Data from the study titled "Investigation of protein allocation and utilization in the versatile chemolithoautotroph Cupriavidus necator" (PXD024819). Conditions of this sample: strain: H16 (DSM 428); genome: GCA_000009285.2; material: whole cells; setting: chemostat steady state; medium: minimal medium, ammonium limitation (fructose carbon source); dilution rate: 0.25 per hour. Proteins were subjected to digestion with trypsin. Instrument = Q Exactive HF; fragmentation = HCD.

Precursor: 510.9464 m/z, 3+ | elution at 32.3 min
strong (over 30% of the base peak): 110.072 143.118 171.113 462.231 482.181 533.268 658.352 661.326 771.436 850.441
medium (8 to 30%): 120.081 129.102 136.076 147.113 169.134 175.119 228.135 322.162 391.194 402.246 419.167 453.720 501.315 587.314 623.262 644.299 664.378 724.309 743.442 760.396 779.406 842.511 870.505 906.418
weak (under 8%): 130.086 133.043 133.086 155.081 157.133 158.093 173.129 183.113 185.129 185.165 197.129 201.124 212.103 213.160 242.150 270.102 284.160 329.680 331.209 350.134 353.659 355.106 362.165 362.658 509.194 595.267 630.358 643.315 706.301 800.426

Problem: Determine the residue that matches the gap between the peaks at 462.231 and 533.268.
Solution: Observed difference: 71.037. Matching residue: alanine (A). Residue mass: 71.037.

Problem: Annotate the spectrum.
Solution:
- b7, 771.44
- y6, 661.33
- y5, 533.27
- b6, 658.35
- y4, 462.23
- y1, 175.12
- b8, 870.51
- y6-NH3, 644.30
- y6-H2O 2+, 322.16
- y7, 760.40
- a7, 743.44
- y3, 391.19
- a8, 842.51
- b5, 587.31
- VQ internal, 228.14
- LV-CO internal, 185.17
- y6-H2O, 643.32
- a6, 630.36
- LA internal, 185.13
- y1-NH3, 158.09
- LA-CO internal, 157.13
- LV internal, 213.16
- b6 2+, 329.68

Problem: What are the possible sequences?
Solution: SRETLALVQAASER, 99%
Another precursor seems to contribute: AVADYVAGVR, 2+, precursor 510.78. Ions: b2 171.11, b3 242.15, y3 331.21, y4 402.25, y5 501.32, y6 664.38, y7 779.41, y8 850.44